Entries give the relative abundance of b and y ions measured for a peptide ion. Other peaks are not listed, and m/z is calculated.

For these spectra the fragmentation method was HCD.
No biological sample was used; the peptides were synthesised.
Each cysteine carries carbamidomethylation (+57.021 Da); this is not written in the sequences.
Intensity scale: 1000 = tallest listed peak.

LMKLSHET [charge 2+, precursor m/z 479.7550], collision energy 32
(120.066 : 280) y1+; (245.132 : 120) b2+; (355.705 : 150) b6++; (357.693 : 180) y6++
(373.227 : 60) b3+; (386.167 : 320) y3+; (420.226 : 110) b7++; (423.213 : 190) y7++
(473.199 : 340) y4+; (486.311 : 50) b4+; (586.283 : 430) y5+; (710.402 : 180) b6+
(714.378 : 1000) y6+; (845.419 : 380) y7+

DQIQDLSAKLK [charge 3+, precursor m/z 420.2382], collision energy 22
(147.113 : 40) y1+; (194.650 : 180) y3++; (230.168 : 80) y4++; (244.093 : 460) b2+
(260.197 : 70) y2+; (273.684 : 60) y5++; (330.226 : 100) y6++; (357.177 : 110) b3+
(387.740 : 70) y7++; (388.292 : 640) y3+; (451.769 : 390) y8++; (459.329 : 300) y4+
(485.235 : 10) b4+; (508.311 : 1000) y9++; (546.361 : 230) y5+; (572.340 : 40) y10++
(600.262 : 70) b5+; (659.445 : 50) y6+; (713.346 : 70) b6+; (774.472 : 190) y7+
(800.378 : 30) b7+; (871.416 : 50) b8+; (902.531 : 30) y8+

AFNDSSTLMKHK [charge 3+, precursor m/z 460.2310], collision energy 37
(147.113 : 440) y1+; (219.113 : 300) b2+; (284.172 : 1000) y2+; (412.267 : 370) y3+
(422.739 : 50) y7++; (466.255 : 110) y8++; (523.769 : 140) y9++; (543.307 : 400) y4+
(580.790 : 40) y10++; (656.391 : 350) y5+; (757.439 : 280) y6+; (844.471 : 240) y7+
(931.503 : 280) y8+; (1046.530 : 100) y9+

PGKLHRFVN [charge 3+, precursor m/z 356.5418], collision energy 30
(133.061 : 1000) y1+; (155.081 : 190) b2+; (232.129 : 60) y2+; (283.176 : 160) b3+
(336.682 : 260) y5++; (345.214 : 510) b6++; (393.224 : 160) y6++; (418.748 : 410) b7++
(457.272 : 80) y7++; (468.282 : 320) b8++; (485.783 : 900) y8++; (533.319 : 50) b5+
(535.299 : 390) y4+; (672.358 : 770) y5+; (785.442 : 570) y6+